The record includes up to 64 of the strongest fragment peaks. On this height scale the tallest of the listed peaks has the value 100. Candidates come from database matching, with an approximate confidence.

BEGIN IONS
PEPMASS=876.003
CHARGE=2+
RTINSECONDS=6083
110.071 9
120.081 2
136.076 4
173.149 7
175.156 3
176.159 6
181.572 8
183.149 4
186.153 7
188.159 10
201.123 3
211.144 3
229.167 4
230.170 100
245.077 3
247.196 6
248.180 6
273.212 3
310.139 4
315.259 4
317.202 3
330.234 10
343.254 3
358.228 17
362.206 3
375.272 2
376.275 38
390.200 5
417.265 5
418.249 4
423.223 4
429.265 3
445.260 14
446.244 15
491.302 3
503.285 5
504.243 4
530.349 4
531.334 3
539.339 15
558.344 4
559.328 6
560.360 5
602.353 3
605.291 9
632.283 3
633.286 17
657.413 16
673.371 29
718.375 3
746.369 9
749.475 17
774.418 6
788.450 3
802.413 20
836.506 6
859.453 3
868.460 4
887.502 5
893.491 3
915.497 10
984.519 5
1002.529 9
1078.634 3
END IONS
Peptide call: [TMT6plex]-QSLDELSPIYK[TMT6plex] [0.99]
Mods: a TMT 6/10/11-plex tag on the N-terminus and a TMT 6/10/11-plex tag on K11; Chemical formula: C74[13C]8H133N15[15N]2O24; Calculated mass: 1749.9918 Da; Explained intensity: 58%; Cleavages seen: 9 of 10; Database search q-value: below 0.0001; Protein: GTP-binding protein Di-Ras1 (Diras1, Q91Z61); Protein positions: 92-102; Neutral mass: 1749.991 Da; Order not shown by the fragments: P8-I9
Peak annotations:
y1 +K[TMT6plex] 376.275
y2 +Y 539.339
y4 +PI 749.475
y5 +S 836.506
y7 +EL 1078.634
b1 +[TMT6plex]-Q 358.228
b2 +S 445.260
b3 +L 558.344
b4 +D 673.371
b5 +E 802.413
b6 +L 915.497
b7 +S 1002.529
b7-H2O 984.519
a1 330.234
a2 417.265
a3 530.349
a5 774.418
a6 887.502
immonium Y 136.076
cleaved tag 230.170

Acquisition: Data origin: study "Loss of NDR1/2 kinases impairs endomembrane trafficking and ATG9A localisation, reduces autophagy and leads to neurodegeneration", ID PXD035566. Sampled organism(s): Mus musculus. Conditions of this sample: strain: C57BL/6J background; material: hippocampus; time: postnatal day 20; extract: total proteome (phospho-enrichment flow-through), high-pH reversed-phase fraction; tmt mix: 5 control and 5 Ndr1/2 double knockout hippocampi; fraction: high-pH fraction 4. Proteins were proteolysed with trypsin. Setup: Orbitrap Eclipse, HCD.